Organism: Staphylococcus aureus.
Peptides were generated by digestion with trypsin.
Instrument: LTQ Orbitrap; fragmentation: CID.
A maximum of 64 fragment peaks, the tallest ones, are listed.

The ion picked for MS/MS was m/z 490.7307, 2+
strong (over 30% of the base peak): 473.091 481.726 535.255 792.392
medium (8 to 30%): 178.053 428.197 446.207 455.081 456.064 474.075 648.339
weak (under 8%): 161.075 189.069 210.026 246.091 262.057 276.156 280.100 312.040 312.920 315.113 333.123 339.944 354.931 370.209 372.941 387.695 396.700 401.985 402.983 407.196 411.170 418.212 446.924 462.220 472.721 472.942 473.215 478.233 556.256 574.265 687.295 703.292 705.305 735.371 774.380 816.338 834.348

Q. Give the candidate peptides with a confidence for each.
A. GMGSLGAMEK
Confidence: near certain, 99%
Close rivals: none close

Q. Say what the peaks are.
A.
ion	m/z
a2	161.075
b2	189.069
b3	246.091
y2	276.156
b4-H2O	315.113
b4	333.123
y8-H2O^2+	387.695
y8^2+	396.700
y3	407.196
a5	418.212
b5-H2O	428.197
b5	446.207
y9^2+	462.220
y4	478.233
precursor-H2O^2+	481.726
y5	535.255
b7-H2O	556.256
b7	574.265
y6	648.339
b8-H2O	687.295
b8	705.305
y7	735.371
y8-H2O	774.380
y8	792.392
b9-H2O	816.338
b9	834.348